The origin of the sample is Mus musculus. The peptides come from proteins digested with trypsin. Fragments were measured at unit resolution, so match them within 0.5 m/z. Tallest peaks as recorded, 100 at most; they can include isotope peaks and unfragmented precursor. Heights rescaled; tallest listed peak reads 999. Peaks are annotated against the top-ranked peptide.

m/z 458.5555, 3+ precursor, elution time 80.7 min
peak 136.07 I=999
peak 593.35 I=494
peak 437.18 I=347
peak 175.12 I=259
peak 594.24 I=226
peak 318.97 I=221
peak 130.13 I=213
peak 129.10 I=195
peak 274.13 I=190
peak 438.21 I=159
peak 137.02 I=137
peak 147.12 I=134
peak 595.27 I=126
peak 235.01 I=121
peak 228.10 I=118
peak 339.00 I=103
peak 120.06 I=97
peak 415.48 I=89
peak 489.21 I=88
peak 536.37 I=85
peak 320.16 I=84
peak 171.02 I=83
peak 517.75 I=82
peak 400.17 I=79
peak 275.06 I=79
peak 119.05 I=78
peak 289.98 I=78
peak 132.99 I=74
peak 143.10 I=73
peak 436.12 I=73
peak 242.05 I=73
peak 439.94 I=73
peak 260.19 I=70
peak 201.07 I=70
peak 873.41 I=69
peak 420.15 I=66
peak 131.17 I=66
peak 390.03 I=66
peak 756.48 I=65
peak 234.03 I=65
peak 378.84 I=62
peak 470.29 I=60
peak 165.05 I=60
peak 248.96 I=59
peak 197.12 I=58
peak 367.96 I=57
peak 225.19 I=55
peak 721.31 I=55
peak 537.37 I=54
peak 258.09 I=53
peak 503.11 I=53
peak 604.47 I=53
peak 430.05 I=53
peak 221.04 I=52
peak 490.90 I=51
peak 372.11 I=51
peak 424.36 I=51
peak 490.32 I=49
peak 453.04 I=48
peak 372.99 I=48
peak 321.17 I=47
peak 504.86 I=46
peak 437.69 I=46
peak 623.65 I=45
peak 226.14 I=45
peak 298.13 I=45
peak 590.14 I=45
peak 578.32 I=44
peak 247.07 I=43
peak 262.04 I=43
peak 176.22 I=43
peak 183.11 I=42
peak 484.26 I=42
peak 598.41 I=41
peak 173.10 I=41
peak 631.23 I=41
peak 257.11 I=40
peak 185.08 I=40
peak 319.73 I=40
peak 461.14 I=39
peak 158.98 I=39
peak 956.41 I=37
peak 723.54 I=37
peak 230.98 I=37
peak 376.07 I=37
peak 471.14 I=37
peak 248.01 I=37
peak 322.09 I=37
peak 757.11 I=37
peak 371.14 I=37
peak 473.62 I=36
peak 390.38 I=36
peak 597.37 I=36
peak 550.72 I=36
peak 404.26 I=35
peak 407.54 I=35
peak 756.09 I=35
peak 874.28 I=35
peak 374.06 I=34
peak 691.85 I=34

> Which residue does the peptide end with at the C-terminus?
Arginine, written R.

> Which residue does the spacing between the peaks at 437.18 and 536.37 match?
With a residue mass of 99.07, valine (V) matches the gap of 99.19.

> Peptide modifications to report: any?
Yes, list carbamidomethylation on C2.

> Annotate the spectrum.
- imm. Y, 136.07
- y1+, 175.12
- y2+, 274.13
- b3+, 318.97
- y3+, 437.18
- b5+, 489.21
- y4+, 536.37
- y5+, 593.35
- y5+ isotope, 594.24
- y6+, 756.48
- y8+, 956.41

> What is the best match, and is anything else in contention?
SC[Carbamidomethyl]AVAEYGVYVR
Confidence in the match: confident, 99%
Other possibilities: none in contention

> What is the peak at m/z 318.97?
The peak at m/z 318.97 is b3+: the first 3 residues (SCA), charge 1+.

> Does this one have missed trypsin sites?
None.